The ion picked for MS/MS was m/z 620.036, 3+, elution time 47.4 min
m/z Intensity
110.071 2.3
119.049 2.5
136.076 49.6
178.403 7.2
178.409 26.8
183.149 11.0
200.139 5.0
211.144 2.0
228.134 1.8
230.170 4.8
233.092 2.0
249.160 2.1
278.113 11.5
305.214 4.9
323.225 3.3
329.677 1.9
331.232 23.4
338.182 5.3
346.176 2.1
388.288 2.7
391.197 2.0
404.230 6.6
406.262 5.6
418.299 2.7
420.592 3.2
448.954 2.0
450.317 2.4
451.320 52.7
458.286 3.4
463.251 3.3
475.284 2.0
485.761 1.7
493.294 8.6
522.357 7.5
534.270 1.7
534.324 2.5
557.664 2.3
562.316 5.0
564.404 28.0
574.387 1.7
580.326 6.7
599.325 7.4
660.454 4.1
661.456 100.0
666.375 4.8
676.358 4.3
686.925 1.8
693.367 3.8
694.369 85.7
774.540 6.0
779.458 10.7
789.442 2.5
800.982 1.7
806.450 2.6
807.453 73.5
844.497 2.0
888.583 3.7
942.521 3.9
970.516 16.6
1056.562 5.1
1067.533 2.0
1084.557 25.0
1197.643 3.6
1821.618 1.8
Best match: [TMTpro]-TSSNLYNLPLK[TMTpro]
Probability: 99%
Mods: a TMTpro tag on the N-terminus and a TMTpro tag on K11 | Elemental formula: C72[13C]14H142N16[15N]4O24 | Monoisotopic mass: 1857.0857 Da | Backbone bonds with an ion: 10 of 10 | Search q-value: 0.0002 | Protein: Zinc finger protein 292 (ZNF292, O60281) | Location: 1056-1066 | Organism: Homo sapiens | Measured neutral mass: 1857.086 Da
Peak identities: 136.076 -> imm(Y) | 183.149 -> int LP-CO | 200.139 -> int NL-CO | 211.144 -> int LP | 228.134 -> int NL | 278.113 -> int YN | 305.214 -> cleaved tag | 331.232 -> y3++ | 391.197 -> int NLY | 406.262 -> b1 | 451.320 -> y1 | 475.284 -> b2-H2O | 493.294 -> b2 | 562.316 -> b3-H2O | 564.404 -> y2 | 580.326 -> b3 | 661.456 -> y3 | 666.375 -> a4 | 676.358 -> b4-H2O | 694.369 -> b4 | 774.540 -> y4 | 779.458 -> a5 | 789.442 -> b5-H2O | 807.453 -> b5 | 888.583 -> y5 | 942.521 -> a6 | 970.516 -> b6 | 1056.562 -> a7 | 1067.533 -> b7-NH3 | 1084.557 -> b7 | 1197.643 -> b8

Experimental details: Sampled organism(s): Homo sapiens. Digestion was done with trypsin. Acquired on Orbitrap Fusion Lumos with HCD.